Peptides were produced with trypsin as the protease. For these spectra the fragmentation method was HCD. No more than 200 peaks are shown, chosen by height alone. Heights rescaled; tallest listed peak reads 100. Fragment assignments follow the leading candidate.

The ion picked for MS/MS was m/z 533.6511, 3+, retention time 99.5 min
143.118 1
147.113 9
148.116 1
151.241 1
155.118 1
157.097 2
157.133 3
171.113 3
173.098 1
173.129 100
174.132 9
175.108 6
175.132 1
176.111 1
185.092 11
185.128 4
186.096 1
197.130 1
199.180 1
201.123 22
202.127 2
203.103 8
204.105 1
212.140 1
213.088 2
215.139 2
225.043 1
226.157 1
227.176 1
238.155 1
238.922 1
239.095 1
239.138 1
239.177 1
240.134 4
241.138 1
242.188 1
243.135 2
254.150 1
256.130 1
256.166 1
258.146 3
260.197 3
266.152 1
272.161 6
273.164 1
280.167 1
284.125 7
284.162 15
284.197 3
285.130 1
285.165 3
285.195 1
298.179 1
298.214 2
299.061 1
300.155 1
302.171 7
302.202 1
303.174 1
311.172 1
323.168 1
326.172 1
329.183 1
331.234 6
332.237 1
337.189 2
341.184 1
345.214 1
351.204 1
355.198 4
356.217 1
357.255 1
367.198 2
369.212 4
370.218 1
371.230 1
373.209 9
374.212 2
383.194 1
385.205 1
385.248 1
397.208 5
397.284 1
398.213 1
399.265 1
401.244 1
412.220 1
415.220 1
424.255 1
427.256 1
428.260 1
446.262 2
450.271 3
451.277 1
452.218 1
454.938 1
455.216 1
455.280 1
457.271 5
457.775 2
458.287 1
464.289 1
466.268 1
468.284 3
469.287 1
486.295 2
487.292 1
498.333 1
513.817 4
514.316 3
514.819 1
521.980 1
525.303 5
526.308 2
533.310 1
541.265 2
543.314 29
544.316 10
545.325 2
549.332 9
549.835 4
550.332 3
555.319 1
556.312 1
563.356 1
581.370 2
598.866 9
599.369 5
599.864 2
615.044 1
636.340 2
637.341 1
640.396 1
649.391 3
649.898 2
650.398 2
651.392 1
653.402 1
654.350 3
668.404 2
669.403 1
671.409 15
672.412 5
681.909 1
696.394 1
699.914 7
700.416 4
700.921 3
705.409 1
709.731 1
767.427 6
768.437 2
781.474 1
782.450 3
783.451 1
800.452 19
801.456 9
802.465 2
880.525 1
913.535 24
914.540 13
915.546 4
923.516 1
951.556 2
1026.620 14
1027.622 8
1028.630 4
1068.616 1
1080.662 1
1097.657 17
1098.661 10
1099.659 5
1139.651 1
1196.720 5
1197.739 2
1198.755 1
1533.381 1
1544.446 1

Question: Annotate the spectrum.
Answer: y1 (147.113), y2 (260.197), y3 (331.234), y4 (446.262), y5 (543.314), y5^2+ (272.161), y6 (671.409), y7 (800.452), y8 (913.535), y8^2+ (457.271), y9 (1026.620), y9^2+ (513.817), y10 (1097.657), y10^2+ (549.332), y11 (1196.720), y11^2+ (598.866), y12^2+ (649.391), y13^2+ (699.914), b2 (201.123), b3 (302.171), y2-H2O (242.188), y5-H2O (525.303), y6-H2O (653.402), b3-H2O (284.162), b4-H2O (385.205), b6-H2O (555.319), b7-H2O (668.404), a2 (173.129), int(VA-CO) (143.118), int(AL-CO) (157.133), int(VA) (171.113), int(TT-CO) (175.108), int(PD-CO) (185.092), int(AL) (185.128), int(LT-H2O) (197.130), int(LL-CO) (199.180), int(TT) (203.103), int(PD) (213.088), int(LT) (215.139), int(KP) (226.157), int(LL) (227.176), int(EK-H2O) (240.134), int(LE) (243.135), int(EK) (258.146), int(PDA) (284.125), int(VAL) (284.197), int(ALL) (298.214), int(DAL) (300.155), int(EKP-H2O) (337.189), int(KPD) (341.184), int(EKP) (355.198), int(LLE) (356.217), int(LEK) (371.230), int(TTVA) (373.209), int(PDAL) (397.208), int(VALL) (397.284), int(KPDA) (412.220), int(ALLE) (427.256), int(LEKP) (468.284), y1 isotope (148.116), a2 isotope (174.132), int(TT-CO) isotope (176.111), int(PD-CO) isotope (186.096), b2 isotope (202.127), int(TT) isotope (204.105), int(EK-H2O) isotope (241.138), int(PDA) isotope (285.130), b3-H2O isotope (285.165), b3 isotope (303.174), y3 isotope (332.237), int(TTVA) isotope (374.212), int(PDAL) isotope (398.213), int(ALLE) isotope (428.260), y8^2+ isotope (457.775), int(LEKP) isotope (469.287), y9^2+ isotope (514.316), y9^2+ 2nd isotope (514.819), y5-H2O isotope (526.308), y5 isotope (544.316), y10^2+ isotope (549.835), y10^2+ 2nd isotope (550.332), y11^2+ isotope (599.369), y12^2+ isotope (649.898), y12^2+ 2nd isotope (650.398), b7-H2O isotope (669.403), y6 isotope (672.412), y13^2+ isotope (700.416), y13^2+ 2nd isotope (700.921), y7 isotope (801.456), y7 2nd isotope (802.465), y8 isotope (914.540), y8 2nd isotope (915.546), y9 isotope (1027.622), y9 2nd isotope (1028.630), y10 isotope (1098.661), y10 2nd isotope (1099.659)

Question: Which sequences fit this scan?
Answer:
1. SLTTVALLEKPDALK [high, 99%]

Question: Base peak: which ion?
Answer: m/z 173.129 is labelled a2, which refers to the first 2 residues (SL), charge 1+, minus CO.

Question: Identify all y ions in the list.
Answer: y1, y2, y3, y4, y5, y6, y7, y8, y9, y10, y11, y12 and y13.

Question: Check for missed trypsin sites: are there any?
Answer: Count: 0.

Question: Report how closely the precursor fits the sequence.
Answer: The calculated m/z equals 533.6503; accordingly, the error equals +1.5 ppm.